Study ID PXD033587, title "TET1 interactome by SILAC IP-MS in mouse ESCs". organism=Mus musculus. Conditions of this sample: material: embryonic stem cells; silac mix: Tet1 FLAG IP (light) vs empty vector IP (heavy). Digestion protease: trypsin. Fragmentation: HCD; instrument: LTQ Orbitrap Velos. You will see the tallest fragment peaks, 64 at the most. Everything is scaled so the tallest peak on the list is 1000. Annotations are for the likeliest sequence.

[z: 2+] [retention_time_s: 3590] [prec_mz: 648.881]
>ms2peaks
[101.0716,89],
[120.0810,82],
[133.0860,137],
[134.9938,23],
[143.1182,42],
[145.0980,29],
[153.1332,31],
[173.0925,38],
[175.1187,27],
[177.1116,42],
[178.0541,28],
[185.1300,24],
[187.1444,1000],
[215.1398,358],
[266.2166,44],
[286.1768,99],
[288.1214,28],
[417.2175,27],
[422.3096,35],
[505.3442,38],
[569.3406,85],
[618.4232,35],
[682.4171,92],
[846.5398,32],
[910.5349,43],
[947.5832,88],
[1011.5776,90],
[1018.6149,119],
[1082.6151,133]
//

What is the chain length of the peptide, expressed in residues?
12 residues.

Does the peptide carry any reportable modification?
Yes; oxidation on M8 and a heavy SILAC label on K12.

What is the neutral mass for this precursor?
Result 1295.747 Da; calc: (m/z − 1.00728) × 2.

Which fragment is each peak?
145.0980 internal AT-CO, 153.1332 y1, 173.0925 internal AT, 185.1300 internal LA, 187.1444 a2, 215.1398 b2, 266.2166 y2, 286.1768 b3, 417.2175 internal LM(ox)GV, 422.3096 y4, 505.3442 y5-CH4SO, 569.3406 y5, 618.4232 y6-CH4SO, 682.4171 y6, 846.5398 y8-CH4SO, 910.5349 y8, 947.5832 y9-CH4SO, 1011.5776 y9, 1018.6149 y10-CH4SO, 1082.6151 y10

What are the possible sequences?
TLATDILM(ox)GVLK(+6) (prob. 0.99)

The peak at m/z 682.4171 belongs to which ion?
At m/z 682.4171: y6, corresponding to the last 6 residues (LMGVLK), charge 1+.